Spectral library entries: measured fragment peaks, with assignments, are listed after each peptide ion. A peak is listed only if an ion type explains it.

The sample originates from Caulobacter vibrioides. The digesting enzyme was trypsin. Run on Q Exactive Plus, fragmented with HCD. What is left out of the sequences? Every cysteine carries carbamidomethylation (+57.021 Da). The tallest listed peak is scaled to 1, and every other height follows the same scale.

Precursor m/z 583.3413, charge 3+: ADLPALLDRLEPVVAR
141.102, 0.10 int PA-CO
158.092, 0.01 y1-NH3
159.076, 0.04 a2
169.097, 0.15 int PA
169.133, 0.02 int PV-CO
175.119, 0.11 y1
183.149, 0.01 int LP-CO
187.071, 0.10 b2
197.129, 0.02 int PV
211.144, 0.01 int LP
229.129, 0.02 y2-NH3
246.155, 0.02 y2
271.176, 0.04 y5++
272.159, 0.01 a3
282.181, 0.06 int LPA
300.155, 0.04 b3
328.197, 0.01 y3-NH3
345.224, 0.02 y3
470.290, 0.14 y8++
483.624, 0.16 y13+++
524.319, 0.01 y5-NH3
527.803, 0.06 y9++
541.346, 0.16 y5
640.887, 0.31 y11++
666.392, 0.01 int PALLDR
670.384, 0.02 y6
676.406, 0.44 y12++
715.923, 0.02 y13-H2O++
716.419, 0.04 y13-NH3++
724.932, 1.00 y13++
781.477, 0.08 y14++
783.474, 0.04 y7
838.987, 0.03 y15++
1037.575, 0.02 y9-NH3
1150.662, 0.01 y10-NH3
P(correct): 0.99